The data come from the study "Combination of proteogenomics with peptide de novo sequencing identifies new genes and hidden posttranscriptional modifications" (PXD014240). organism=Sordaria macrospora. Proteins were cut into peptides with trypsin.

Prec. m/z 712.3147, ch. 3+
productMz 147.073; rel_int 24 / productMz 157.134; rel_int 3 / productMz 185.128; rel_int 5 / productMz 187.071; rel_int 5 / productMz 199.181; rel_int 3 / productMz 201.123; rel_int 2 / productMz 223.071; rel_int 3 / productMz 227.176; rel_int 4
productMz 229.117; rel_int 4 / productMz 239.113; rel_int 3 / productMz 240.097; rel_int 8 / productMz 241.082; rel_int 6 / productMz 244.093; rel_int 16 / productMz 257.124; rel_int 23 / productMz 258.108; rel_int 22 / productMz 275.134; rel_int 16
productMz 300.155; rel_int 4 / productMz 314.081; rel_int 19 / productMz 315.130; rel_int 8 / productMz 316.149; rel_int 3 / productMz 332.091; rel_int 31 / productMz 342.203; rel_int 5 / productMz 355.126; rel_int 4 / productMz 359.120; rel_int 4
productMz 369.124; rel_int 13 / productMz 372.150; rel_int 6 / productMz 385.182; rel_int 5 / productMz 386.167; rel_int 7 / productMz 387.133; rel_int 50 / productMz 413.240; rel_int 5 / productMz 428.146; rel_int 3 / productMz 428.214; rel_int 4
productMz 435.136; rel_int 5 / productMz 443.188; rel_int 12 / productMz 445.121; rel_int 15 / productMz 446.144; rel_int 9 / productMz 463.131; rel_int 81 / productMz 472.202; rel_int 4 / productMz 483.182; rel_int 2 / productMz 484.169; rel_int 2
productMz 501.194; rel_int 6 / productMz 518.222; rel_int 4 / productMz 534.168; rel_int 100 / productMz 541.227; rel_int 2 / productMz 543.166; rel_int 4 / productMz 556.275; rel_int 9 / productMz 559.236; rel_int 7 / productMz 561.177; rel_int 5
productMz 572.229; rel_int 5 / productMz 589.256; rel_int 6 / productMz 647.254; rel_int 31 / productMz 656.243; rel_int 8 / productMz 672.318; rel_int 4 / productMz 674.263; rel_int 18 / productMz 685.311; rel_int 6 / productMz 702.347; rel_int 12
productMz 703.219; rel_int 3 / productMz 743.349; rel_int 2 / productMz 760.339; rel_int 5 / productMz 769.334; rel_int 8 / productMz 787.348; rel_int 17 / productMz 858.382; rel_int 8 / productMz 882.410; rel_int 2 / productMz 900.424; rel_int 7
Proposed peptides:
#1 C(+39.99)STMAILDAGDSDILADQQQ - 40%
Neutral mass: 2133.922 Da
Peak identities: y2 275.134; y4 518.222; y5 589.256; y6 702.347; b3 332.091; b4 463.131; b5 534.168; b6 647.254; b7 760.339; y2-H2O 257.124; y2-NH3 258.108; y3-H2O 385.182; y3-NH3 386.167; y4-NH3 501.194; y5-NH3 572.229; y6-NH3 685.311; b3-H2O 314.081; b4-H2O 445.121; a4 435.136; internal AI-CO 157.134; internal AI 185.128; internal DA 187.071; internal IL-CO 199.181; internal LD-CO 201.123; internal IL 227.176; internal LD 229.117; internal DQ 244.093; internal LDA 300.155; internal ADQ 315.130; internal SDI 316.149; internal ILD 342.203; internal DAGD 359.120; internal DQQ 372.150; internal AILD 413.240; internal LADQ 428.214; internal ADQQ 443.188